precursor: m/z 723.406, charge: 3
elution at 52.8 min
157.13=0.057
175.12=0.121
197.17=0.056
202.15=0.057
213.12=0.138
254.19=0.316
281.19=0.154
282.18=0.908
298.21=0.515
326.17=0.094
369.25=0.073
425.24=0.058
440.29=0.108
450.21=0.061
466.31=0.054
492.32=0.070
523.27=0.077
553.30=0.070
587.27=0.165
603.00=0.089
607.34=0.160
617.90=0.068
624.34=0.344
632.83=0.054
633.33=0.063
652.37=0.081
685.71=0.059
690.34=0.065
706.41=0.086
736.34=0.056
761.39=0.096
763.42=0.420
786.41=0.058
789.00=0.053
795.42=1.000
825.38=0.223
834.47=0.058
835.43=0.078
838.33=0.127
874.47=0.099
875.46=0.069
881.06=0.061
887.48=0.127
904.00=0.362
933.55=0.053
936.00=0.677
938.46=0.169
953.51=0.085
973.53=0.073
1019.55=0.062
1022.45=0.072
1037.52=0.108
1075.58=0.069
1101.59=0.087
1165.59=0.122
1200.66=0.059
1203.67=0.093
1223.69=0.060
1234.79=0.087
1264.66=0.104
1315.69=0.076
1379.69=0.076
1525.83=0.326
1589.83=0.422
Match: LK[Propionyl]PK[Propionyl]PIDVQVITHHM[Oxidation]QR
Posterior probability: 90%
Alternative assignments: n/a
Mods: propionylation on K2, propionylation on K4 and oxidation on M15 | Chemical formula: C97H162N28O26S | Share of listed intensity explained: 82% | Cleavages seen: 12 of 16 | Organism: Homo sapiens
Peak labels:
| m/z | ion |
|---|---|
| 175.12 | y1+ |
| 254.19 | internal K[Propionyl]P-CO |
| 281.19 | b2-NH3+ |
| 282.18 | internal K[Propionyl]P |
| 298.21 | b2+ |
| 326.17 | internal PID |
| 425.24 | internal PIDV |
| 440.29 | internal VQVI |
| 450.21 | y3+ |
| 466.31 | internal K[Propionyl]PK[Propionyl] |
| 492.32 | internal PK[Propionyl]PI |
| 523.27 | y4-CH4SO+ |
| 553.30 | internal PIDVQ |
| 587.27 | y4+ |
| 607.34 | internal PK[Propionyl]PID |
| 624.34 | y15+++ |
| 632.83 | y10++ |
| 633.33 | y10++ 13C |
| 652.37 | internal PIDVQV |
| 685.71 | y16+++ |
| 690.34 | y11++ |
| 761.39 | y6-CH4SO+ |
| 763.42 | y13-CH4SO++ |
| 786.41 | y13-H2O++ |
| 795.42 | y13++ |
| 825.38 | y6+ |
| 874.47 | y7-CH4SO+ |
| 887.48 | y14++ |
| 904.00 | y15-CH4SO++ |
| 936.00 | y15++ |
| 938.46 | y7+ |
| 973.53 | y8-CH4SO+ |
| 1019.55 | y16-NH3++ |
| 1101.59 | y9-CH4SO+ |
| 1165.59 | y9+ |
| 1200.66 | y10-CH4SO+ |
| 1264.66 | y10+ |
| 1315.69 | y11-CH4SO+ |
| 1379.69 | y11+ |
| 1525.83 | y13-CH4SO+ |
| 1589.83 | y13+ |

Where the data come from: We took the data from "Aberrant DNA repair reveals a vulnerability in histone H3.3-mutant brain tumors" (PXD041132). Taxon: Homo sapiens. The study asks how pediatric glioma histone H3.3 mutations (K27M, G34R, G34V) affect histone modifications alongside aberrant DNA repair. U2OS cells expressing SNAP-tagged wild-type or mutant H3.3 were extracted, and histone bands were profiled for post-translational modifications by label-free LC-MS/MS, with solvent blanks included. Recorded for this sample: strain: U2OS; material: cells (histone gel bands from total extract). Enzyme used for proteolysis: trypsin. MS instrument: Q Exactive HF | fragmentation: HCD.